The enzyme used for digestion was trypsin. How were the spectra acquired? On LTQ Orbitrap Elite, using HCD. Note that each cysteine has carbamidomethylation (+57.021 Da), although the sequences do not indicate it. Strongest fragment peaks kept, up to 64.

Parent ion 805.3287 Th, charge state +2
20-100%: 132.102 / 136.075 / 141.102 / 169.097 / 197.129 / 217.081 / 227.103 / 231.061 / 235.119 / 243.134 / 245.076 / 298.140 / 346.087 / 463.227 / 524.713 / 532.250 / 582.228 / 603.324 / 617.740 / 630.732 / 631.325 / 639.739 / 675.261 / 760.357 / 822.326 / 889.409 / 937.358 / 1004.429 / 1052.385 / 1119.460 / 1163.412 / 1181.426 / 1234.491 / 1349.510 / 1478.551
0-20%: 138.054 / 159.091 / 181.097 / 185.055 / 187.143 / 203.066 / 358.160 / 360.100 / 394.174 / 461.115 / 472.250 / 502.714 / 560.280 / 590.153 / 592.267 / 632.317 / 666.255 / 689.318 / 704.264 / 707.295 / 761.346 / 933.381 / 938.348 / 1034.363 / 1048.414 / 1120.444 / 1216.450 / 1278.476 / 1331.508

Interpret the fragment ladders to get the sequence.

The precursor has m/z 805.3287 and charge 2+, which gives a neutral mass of 1608.643 Da.

Reading from the N-terminal end, the b series starts at a proton (1.007):
b2 169.097: +168.090 = maybe A + P; order not shown
b3 298.140: +129.043 = E
b5 532.250: +234.110 = maybe A + Y, or F + S, or H + P; order not shown
b6 631.325: +99.075 = V
b7 760.357: +129.032 = E
b8 889.409: +129.052 = E
b9 1004.429: +115.020 = D
b10 1119.460: +115.031 = D
b11 1234.491: +115.031 = D
b12 1349.510: +115.019 = D
b13 1478.551: +129.041 = E
Beyond the last b ion, up to the whole peptide (MH+, less water): 113.09 = L/I

From these steps alone: {168.090}E{234.110}VEEDDDDEL. Leu and Ile weigh the same, so both are written L.

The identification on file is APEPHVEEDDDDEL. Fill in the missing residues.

The gap of 168.090 is AP, calculated 168.090.
The gap of 234.110 is PH, calculated 234.112.
Total: 1608.643 Da calculated, 1608.643 Da from the precursor.

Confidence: almost certain, 99%
Peak assignments:
mz,ion
132.102,y1
141.102,a2
169.097,b2
203.066,int DD-CO
217.081,int ED-CO
227.103,int PE
231.061,int DD
235.119,int PH
243.134,y2-H2O
245.076,int ED
298.140,b3
346.087,int DDD
358.160,y3-H2O
360.100,int EDD
461.115,int DDDD
463.227,int EPHV
502.714,b9²⁺
532.250,b5
560.280,int PEPHV
592.267,int PHVEE
603.324,a6
617.740,b11²⁺
631.325,b6
666.255,b12-H2O²⁺
675.261,b12²⁺
707.295,int PHVEED
760.357,b7
889.409,b8
1004.429,b9
1119.460,b10
1234.491,b11
1331.508,b12-H2O
1349.510,b12
1478.551,b13